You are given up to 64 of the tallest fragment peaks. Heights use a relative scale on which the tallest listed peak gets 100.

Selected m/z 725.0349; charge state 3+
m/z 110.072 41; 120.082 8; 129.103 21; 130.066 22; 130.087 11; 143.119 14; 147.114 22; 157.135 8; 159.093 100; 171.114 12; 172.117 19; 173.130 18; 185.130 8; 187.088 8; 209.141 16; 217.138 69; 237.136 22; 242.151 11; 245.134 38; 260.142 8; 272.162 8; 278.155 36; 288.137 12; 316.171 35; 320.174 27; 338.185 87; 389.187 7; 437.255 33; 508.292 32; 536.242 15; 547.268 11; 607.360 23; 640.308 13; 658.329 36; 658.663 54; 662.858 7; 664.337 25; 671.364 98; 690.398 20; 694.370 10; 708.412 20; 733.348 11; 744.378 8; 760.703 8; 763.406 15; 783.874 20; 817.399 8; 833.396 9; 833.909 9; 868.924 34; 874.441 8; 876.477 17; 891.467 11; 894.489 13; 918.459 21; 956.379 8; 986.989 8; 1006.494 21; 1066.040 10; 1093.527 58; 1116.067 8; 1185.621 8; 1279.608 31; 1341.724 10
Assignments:
110.072	imm(H)
129.103	y1-H2O
130.087	y1-NH3
143.119	int. VA-CO
147.114	y1
159.093	imm(W)
171.114	int. VA
173.130	a2
209.141	int. HV-CO
237.136	int. HV
260.142	y2-H2O
272.162	int. AVT
278.155	y2
288.137	int. TW
320.174	b3-H2O
338.185	b3
389.187	y3-H2O
437.255	b4
508.292	b5
536.242	y4
547.268	y9++
607.360	b6
640.308	y10++
658.329	y16+++
658.663	y16+++ isotope
664.337	y5
690.398	b7-H2O
708.412	b7
733.348	y11++
763.406	y6
783.874	y12++
868.924	y14++
874.441	y7-NH3
876.477	b8-H2O
891.467	y7
894.489	b8
918.459	y15++
986.989	y16++
1006.494	y8
1093.527	y9
1279.608	y10
Possible sequences:
* SLHVAVTWWSDQVKEEMK - very high, 99%
Calculated mass: 2172.0674 Da | Intensity explained: 70% | Protein: Dihydropyrimidinase (DPYS, Q14117) | Organism: Homo sapiens | Neutral mass: 2172.083 Da | Order taken from the database: S1-L2

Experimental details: The sample originates from Homo sapiens. Method used for fragmentation: HCD.